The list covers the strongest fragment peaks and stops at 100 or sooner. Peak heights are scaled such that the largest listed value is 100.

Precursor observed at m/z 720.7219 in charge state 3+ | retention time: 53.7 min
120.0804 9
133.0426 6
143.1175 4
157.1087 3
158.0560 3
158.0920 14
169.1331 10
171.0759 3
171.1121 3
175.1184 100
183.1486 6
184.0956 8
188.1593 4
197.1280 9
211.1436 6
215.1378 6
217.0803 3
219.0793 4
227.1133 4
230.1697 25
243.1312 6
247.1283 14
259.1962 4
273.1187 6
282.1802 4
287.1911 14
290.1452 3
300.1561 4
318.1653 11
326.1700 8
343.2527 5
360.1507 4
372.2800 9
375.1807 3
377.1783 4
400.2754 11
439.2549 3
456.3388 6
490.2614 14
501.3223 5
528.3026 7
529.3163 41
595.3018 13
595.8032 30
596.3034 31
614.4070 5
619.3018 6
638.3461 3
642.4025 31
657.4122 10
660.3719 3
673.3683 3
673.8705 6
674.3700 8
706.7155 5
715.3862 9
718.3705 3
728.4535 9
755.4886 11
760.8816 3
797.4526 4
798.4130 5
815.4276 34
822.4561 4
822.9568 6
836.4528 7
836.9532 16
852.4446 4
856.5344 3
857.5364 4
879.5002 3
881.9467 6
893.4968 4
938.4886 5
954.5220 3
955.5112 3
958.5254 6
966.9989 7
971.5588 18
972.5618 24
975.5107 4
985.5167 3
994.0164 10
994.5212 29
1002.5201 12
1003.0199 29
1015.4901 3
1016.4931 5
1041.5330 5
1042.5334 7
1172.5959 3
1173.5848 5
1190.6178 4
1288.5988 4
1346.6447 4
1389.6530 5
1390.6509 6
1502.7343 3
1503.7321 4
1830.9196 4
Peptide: (tmt)-GIEILTDMSRPVELSDR, firm
Precursor error: -0.9 ppm
Share of listed intensity explained: 44%
Bonds covered: 14 of 16
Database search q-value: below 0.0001
Taxon: Homo sapiens
Peak annotations:
175.1184,y1+
529.3163,b3+
815.4276,y7+
642.4025,b4+
230.1697,tag ion
971.5588,b7+
158.0920,y1-NH3+
287.1911,b1+
490.2614,y4+
595.3018,y10++
400.2754,b2+
755.4886,b5+
372.2800,a2+
326.1700,int. PVE
273.1187,y2-NH3+
619.3018,y5+
614.4070,a4+
501.3223,a3+
1041.5330,y9-NH3+
360.1507,y3-NH3+
377.1783,y3+
259.1962,a1+
157.1087,y1-H2O+
375.1807,int. MSR
290.1452,y2+
718.3705,y6+
673.3683,b10++
856.5344,b6+
439.2549,int. PVEL

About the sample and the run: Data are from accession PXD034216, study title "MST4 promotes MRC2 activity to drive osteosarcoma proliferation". The origin of the sample is Homo sapiens. Recorded for this sample: strain: SaOS-2; material: osteosarcoma cells; tmt mix: MST4 overexpression and empty vector control, three replicates each. The protease here was trypsin. The fragmentation method was HCD, and the measurements were made on Orbitrap Fusion.